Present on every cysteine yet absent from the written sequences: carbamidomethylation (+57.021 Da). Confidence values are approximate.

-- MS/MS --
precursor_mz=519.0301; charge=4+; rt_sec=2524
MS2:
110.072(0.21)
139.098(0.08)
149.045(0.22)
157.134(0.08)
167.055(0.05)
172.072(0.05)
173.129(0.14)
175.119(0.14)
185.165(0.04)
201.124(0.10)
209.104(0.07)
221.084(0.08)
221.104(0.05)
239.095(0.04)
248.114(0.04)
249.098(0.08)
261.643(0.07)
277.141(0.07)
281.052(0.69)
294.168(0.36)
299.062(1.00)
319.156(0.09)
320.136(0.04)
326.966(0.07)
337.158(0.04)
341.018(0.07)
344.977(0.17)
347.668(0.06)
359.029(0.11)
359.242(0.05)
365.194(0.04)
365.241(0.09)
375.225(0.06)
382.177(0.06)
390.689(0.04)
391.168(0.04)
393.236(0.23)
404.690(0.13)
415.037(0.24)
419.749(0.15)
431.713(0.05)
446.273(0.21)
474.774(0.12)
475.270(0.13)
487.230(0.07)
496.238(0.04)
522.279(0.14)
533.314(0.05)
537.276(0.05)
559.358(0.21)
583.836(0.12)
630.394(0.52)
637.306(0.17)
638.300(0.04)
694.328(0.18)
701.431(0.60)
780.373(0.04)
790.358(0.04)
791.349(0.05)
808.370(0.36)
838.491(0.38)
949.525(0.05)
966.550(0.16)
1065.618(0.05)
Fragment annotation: y1 +R = 175.119, y3 +AL = 359.242, y4 +S = 446.273, y5 +L = 559.358, y6 +A = 630.394, y7 +A = 701.431, y8 +H = 838.491, y8²⁺ = 419.749, y9 +Q = 966.550, y10 +V = 1065.618, y10²⁺ = 533.314, y11²⁺ +T = 583.836, b2 +RH = 294.168, b3 +V = 393.236, b4 +E = 522.279, b4²⁺ = 261.643, b5 +D = 637.306, b5²⁺ = 319.156, b6 +G = 694.328, b6²⁺ = 347.668, b7 +N = 808.370, b7²⁺ = 404.690, y9-NH3 = 949.525, y9-H2O²⁺ = 474.774, y9-NH3²⁺ = 475.270, b2-NH3 = 277.141, b3-H2O = 375.225, b7-H2O = 790.358, b7-NH3 = 791.349, b9-NH3²⁺ = 496.238, a3 = 365.241, a7 = 780.373, GN internal = 172.072, VT-CO internal = 173.129, VT internal = 201.124, HA internal = 209.104, VQH internal = 365.194, immonium H = 110.072
Top candidate: RHVEDGNVTVQHAALSALR
Confidence: high
Modified residues: none
Chemical formula: C87H145N31O28
Calculated monoisotopic mass: 2072.0875 Da
Bond coverage: 16 of 18
Neutral mass: 2072.091 Da
Residues whose order the peaks leave open: R1-H2, A17-L18

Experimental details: Sample organism: Homo sapiens. Peptide fragmentation: HCD.